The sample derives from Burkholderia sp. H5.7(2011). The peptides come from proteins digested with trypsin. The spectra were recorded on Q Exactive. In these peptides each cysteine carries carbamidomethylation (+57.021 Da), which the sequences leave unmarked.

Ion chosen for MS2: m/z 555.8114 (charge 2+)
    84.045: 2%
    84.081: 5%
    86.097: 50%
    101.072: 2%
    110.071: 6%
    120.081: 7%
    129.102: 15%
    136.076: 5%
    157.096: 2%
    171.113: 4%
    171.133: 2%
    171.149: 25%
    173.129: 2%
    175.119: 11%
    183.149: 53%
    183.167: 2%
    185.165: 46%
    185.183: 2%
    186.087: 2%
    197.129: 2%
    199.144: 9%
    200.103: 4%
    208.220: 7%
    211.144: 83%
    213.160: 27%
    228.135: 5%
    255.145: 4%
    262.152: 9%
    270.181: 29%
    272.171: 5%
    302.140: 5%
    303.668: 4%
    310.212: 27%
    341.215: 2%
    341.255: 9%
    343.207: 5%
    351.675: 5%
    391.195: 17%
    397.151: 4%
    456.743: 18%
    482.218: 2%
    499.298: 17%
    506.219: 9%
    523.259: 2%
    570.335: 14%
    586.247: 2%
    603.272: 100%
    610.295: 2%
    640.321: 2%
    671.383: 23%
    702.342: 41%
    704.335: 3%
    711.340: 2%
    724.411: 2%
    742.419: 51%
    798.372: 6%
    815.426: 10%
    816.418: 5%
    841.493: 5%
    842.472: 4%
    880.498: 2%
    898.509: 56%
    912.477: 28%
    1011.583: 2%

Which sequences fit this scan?
VVPIVPDESR (99%)

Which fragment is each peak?
Imm-E-H2O = 84.045, Imm-L/I = 86.097, a2 = 171.149, y1 = 175.119, b2 = 199.144, y2 = 262.152, y5²⁺ = 302.140, internal VPI = 310.212, y6²⁺ = 351.675, y3 = 391.195, y8²⁺ = 456.743, y4 = 506.219, y5-NH3 = 586.247, y5 = 603.272, y6 = 702.342, y7 = 815.426, y8 = 912.477
Probably mixed in: VLGVATAGVAPR (2+, m/z 555.84): b2 = 213.160, b3 = 270.181, y2 = 272.171, y3 = 343.207, y5 = 499.298, y6 = 570.335, y7 = 671.383, y8 = 742.419, y9 = 841.493, y10 = 898.509